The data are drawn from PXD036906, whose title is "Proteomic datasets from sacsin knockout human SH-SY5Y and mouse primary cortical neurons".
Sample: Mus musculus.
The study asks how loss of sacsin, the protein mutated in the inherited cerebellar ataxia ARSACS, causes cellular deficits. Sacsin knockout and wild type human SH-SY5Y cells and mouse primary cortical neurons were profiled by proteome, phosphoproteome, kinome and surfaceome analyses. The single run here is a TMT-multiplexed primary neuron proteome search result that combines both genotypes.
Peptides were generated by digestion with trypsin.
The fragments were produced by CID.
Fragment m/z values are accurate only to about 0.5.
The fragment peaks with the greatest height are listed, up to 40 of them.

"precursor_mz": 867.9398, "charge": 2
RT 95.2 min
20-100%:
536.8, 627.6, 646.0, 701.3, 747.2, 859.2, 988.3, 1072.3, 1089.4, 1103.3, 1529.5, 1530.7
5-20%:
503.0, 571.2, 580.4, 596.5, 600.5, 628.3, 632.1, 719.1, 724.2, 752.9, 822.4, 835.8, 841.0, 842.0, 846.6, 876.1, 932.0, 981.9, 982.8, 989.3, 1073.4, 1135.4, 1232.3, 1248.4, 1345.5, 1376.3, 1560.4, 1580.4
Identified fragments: 503.0 [b(2)]; 632.1 [b(3)]; 719.1 [a(4)]; 747.2 [b(4)]; 876.1 [b(5)]; 988.3 [y(8)]; 989.3 [y(8) isotope]; 1103.3 [y(9)]; 1135.4 [b(7)]; 1232.3 [y(10)]; 1248.4 [b(8)]; 1345.5 [y(11)]; 1376.3 [b(9)]; 1560.4 [b(11)]
Sequence: [+229.1629]-C[+57.0215]LEDEQMLQAIR
How sure: almost certain, 99%
Modified residues: a TMT 6/10/11-plex tag on the N-terminus and carbamidomethylation on C1
Chemical formula: C69[13C]4H124N19[15N]O24S2
Error: +0.4 ppm
Share of listed intensity explained: 32%
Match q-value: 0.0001
Protein match: Phosphatidylinositol-3-phosphate phosphatase MTMR7 (Mtmr7, Q9Z2C9)
Residues: 216-227
Taxon: Mus musculus